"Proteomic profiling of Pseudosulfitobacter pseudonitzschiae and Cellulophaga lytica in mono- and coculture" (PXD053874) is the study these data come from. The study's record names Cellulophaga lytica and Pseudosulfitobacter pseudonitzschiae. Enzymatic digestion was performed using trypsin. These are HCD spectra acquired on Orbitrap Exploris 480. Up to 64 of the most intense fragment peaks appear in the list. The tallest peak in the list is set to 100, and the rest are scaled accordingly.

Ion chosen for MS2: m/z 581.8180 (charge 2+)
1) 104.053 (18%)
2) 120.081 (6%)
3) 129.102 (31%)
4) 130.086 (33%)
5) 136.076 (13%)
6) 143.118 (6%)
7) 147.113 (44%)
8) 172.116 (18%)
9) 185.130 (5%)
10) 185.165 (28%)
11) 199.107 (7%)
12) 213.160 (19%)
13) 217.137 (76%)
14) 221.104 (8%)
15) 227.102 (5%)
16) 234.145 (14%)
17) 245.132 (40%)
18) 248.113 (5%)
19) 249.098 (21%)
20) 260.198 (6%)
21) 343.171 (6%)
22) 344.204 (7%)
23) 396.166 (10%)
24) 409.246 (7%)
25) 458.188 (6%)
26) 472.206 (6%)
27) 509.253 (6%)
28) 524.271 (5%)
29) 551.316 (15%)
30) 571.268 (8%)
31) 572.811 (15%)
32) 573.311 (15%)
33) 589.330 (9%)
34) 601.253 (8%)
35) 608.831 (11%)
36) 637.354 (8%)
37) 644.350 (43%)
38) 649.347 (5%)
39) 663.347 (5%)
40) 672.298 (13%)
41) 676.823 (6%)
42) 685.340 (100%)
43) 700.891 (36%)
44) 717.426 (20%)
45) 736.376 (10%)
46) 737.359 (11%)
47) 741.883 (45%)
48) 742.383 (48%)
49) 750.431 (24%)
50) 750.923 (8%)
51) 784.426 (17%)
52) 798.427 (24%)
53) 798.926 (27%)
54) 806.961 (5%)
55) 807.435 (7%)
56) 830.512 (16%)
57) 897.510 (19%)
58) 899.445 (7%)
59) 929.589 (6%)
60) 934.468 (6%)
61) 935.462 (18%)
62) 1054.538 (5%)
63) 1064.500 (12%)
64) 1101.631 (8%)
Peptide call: QHFLLDYVK - secure
Modifications: none; Formula: C56H83N13O14; Monoisotopic mass: 1161.6182 Da; Cleavages seen: 6 of 8; Protein match: LmbE family protein (Celly_3156, F0RE18); Protein positions: 683-691; Protein's organism: Cellulophaga lytica; Precursor neutral mass: 1161.621 Da; Order not fixed by the main ion series: Q1-H2, Y7-V8
Annotated peaks: y1 = 147.113, y3 = 409.246, y4 = 524.271, y5 = 637.354, y6 = 750.431, y7 = 897.510, y1-H2O = 129.102, y1-NH3 = 130.086, b2-H2O = 248.113, b2-NH3 = 249.098, b3-NH3 = 396.166, b4-NH3 = 509.253, b6-H2O = 736.376, b6-NH3 = 737.359, b7-H2O = 899.445, precursor-H2O++ = 572.811, precursor-NH3++ = 573.311, imm(F) = 120.081, imm(Y) = 136.076